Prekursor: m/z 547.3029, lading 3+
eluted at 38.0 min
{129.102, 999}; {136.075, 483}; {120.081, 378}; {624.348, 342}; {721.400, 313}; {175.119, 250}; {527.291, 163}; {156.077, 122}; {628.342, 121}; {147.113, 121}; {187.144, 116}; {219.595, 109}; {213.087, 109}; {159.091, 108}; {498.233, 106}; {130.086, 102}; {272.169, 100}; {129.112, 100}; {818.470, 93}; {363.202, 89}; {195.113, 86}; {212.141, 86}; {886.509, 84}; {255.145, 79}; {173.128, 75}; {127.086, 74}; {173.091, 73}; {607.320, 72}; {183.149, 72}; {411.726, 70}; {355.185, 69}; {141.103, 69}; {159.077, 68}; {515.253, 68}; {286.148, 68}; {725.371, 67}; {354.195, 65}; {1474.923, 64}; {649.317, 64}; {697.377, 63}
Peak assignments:
  175.12 y1
  272.17 y2
  527.29 y5
  624.35 y6
  721.40 y7
  515.25 b4
  628.34 b5
  363.20 b6^2
  411.73 b7^2
  255.15 y2-NH3
  607.32 y6-NH3
  498.23 b4-NH3
  354.20 b6-H2O^2
  129.11 Imm-R
Ranking:
1) QETRLPPPPPPSAPR (confidence 0.99)
PTMs: none
Elemental formula: C73H118N22O21
Theoretical neutral mass: 1638.8842 Da
Precursor mass error: +1.6 ppm
Explained intensity: 34%
Backbone bonds with an ion: 9 of 14
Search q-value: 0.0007
Specificity: one end was not made by the enzyme
Residues the ladder does not order: Q1-R4, P11-A13

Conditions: Conditions of this sample: material: conidial surface peptides (trypsin shaving); medium: potato dextrose agar. The digest was prepared with trypsin. Note that the instrument was Q Exactive HF.